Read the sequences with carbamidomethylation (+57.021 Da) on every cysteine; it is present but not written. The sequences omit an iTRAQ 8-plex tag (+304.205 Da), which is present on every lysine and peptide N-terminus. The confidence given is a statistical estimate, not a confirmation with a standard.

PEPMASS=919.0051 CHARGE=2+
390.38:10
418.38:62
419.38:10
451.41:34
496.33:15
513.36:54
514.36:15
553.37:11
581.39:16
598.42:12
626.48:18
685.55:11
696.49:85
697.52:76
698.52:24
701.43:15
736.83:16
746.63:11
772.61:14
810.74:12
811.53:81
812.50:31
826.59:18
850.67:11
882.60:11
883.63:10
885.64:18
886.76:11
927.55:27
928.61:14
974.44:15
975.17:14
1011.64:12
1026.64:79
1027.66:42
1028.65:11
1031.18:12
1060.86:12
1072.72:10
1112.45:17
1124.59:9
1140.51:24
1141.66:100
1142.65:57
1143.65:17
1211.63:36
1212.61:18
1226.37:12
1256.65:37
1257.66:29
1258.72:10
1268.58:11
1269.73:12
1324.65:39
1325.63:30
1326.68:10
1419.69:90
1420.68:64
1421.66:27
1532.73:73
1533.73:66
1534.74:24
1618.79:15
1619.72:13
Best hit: LYDDVTEALPQLR (0.99)
Mods: only the fixed ones; Formula: C75[13C]7H133N20[15N]O26; Theoretical neutral mass: 1835.9936 Da; Explained intensity: 63%; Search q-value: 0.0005; Protein: Probable proline--tRNA ligase, mitochondrial (Pars2, Q5M7W7)
Interpreted peaks: y4+ = 513.36, y5+ = 626.48, y7+ = 826.59, y8+ = 927.55, y9+ = 1026.64, y10+ = 1141.66, y11+ = 1256.65, y12+ = 1419.69, b1+ = 418.38, b2+ = 581.39, b3+ = 696.49, b4+ = 811.53, b6+ = 1011.64, b7+ = 1140.51, b8+ = 1211.63, b9+ = 1324.65, y4-NH3+ = 496.33, y10-NH3+ = 1124.59, a1+ = 390.38, a2+ = 553.37, a5+ = 882.60, b1+ isotope = 419.38, y4+ isotope = 514.36, b4+ isotope = 812.50, y8+ isotope = 928.61, y9+ isotope = 1027.66, y10+ isotope = 1142.65, b8+ isotope = 1212.61, y11+ isotope = 1257.66, b9+ isotope = 1325.63, y12+ isotope = 1420.68

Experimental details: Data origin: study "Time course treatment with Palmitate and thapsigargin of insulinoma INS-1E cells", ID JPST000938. The sample comes from Rattus rattus. Sample conditions: material: INS-1E insulinoma cells; strain: INS-1E. The proteins had been digested by trypsin. These are CID spectra acquired on LTQ Orbitrap Velos. Fragment masses are of low resolution, good to about 0.5 m/z.